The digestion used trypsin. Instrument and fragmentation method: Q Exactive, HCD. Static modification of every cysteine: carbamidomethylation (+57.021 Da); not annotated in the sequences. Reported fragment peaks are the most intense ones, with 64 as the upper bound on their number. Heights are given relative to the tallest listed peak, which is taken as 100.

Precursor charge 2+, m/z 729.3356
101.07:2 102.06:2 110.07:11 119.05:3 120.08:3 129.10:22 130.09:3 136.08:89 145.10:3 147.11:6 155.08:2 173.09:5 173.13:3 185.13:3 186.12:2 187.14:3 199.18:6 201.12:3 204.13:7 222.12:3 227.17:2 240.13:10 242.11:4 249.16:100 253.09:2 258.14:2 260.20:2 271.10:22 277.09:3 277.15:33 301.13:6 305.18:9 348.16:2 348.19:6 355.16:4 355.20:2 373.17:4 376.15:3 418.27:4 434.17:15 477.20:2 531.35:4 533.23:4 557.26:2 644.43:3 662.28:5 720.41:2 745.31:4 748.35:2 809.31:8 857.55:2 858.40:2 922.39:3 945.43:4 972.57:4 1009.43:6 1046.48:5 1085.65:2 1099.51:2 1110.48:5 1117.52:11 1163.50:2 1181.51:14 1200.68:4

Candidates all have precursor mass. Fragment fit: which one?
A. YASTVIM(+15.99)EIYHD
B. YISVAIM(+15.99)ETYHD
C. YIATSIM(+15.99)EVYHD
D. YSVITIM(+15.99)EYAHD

YIATSIM(+15.99)EVYHD, option C.

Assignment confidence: confident
Ions assigned:
imm(E): 102.06
imm(H): 110.07
imm(Y): 136.08
internal-AT-CO: 145.10
internal-AT-H2O: 155.08
internal-AT: 173.09
internal-SI-CO: 173.13
internal-IA: 185.13
internal-SI: 201.12
a2: 249.16
y2-H2O: 253.09
y2: 271.10
internal-M(+15.99)E: 277.09
b2: 277.15
internal-YH: 301.13
internal-SIM(+15.99): 348.16
b3: 348.19
internal-M(+15.99)EV: 376.15
y3: 434.17
internal-SIM(+15.99)E: 477.20
y4: 533.23
y5: 662.28
y6-CH4SO: 745.31
y6: 809.31
y7-CH4SO: 858.40
y7: 922.39
y8-CH4SO: 945.43
y8: 1009.43
y9-CH4SO: 1046.48
y9: 1110.48
y10-CH4SO: 1117.52
y10-H2O: 1163.50
y10: 1181.51